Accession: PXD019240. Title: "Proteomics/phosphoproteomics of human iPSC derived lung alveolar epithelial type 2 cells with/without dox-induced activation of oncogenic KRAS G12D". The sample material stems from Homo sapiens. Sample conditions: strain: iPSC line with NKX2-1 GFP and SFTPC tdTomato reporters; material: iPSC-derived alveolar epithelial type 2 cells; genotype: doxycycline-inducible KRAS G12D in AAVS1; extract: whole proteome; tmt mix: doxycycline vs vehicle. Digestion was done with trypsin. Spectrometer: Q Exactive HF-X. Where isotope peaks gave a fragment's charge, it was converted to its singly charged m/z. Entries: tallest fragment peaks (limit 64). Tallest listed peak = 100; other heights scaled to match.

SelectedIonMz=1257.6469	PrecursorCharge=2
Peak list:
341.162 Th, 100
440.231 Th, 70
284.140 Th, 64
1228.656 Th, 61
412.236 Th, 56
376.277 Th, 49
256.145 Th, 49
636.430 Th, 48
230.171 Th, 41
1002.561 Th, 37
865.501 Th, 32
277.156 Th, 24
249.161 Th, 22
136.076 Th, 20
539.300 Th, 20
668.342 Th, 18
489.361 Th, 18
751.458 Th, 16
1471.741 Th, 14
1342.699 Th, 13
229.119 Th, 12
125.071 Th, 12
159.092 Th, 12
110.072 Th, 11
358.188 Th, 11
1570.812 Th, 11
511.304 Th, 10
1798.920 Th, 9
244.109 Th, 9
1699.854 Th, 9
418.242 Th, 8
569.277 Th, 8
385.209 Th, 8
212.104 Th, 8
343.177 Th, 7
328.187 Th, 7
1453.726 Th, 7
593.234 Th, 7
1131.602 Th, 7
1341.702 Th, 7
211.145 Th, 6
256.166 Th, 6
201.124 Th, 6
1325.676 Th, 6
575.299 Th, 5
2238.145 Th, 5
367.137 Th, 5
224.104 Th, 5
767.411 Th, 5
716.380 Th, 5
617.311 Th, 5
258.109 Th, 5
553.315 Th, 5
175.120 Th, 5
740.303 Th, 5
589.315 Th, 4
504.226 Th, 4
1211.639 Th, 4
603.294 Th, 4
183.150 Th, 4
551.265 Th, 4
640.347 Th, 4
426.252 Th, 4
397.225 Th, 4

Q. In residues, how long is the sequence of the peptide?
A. It contains 19 residues.

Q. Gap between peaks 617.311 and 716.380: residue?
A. Observed 99.069, residue mass 99.068, matched to valine (V).

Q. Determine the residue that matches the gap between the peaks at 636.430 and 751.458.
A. They sit 115.028 apart, and that matches aspartate (D) (residue mass 115.027).

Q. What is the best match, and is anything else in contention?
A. LYPWGVVEVENPEHNDFLK(+229.16)
Estimated confidence: 99%

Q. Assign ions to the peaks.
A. y1 at 376.28 | y2 at 489.36 | y3 at 636.43 | y4 at 751.46 | y5 at 865.50 | y6 at 1002.56 | y7 at 1131.60 | y8 at 1228.66 | y9 at 1342.70 | y10 at 1471.74 | y11 at 1570.81 | y12 at 1699.85 | y13 at 1798.92 | y17 at 2238.15 | b2 at 277.16 | b5 at 617.31 | b6 at 716.38 | y8-NH3 at 1211.64 | y9-NH3 at 1325.68 | y10-H2O at 1453.73 | a2 at 249.16 | a5 at 589.32 | VE-CO internal at 201.12 | NP internal at 212.10 | VE internal at 229.12 | WG internal at 244.11 | PW-CO internal at 256.15 | GVV internal at 256.17 | PW internal at 284.14 | VVE internal at 328.19 | PWG internal at 341.16 | WGV internal at 343.18 | HND internal at 367.14 | GVVE internal at 385.21 | PWGV internal at 440.23 | YPWG internal at 504.23 | PWGVV internal at 539.30 | PEHND internal at 593.23 | PWGVVE internal at 668.34 | PEHNDF internal at 740.30 | imm H at 110.07 | imm Y at 136.08 | imm W at 159.09 | cleaved tag at 230.17

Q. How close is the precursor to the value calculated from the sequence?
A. The computed m/z is 1257.6470; the error is therefore 0.0 ppm.

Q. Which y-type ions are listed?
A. y1, y2, y3, y4, y5, y6, y7, y8, y9, y10, y11, y12, y13 and y17.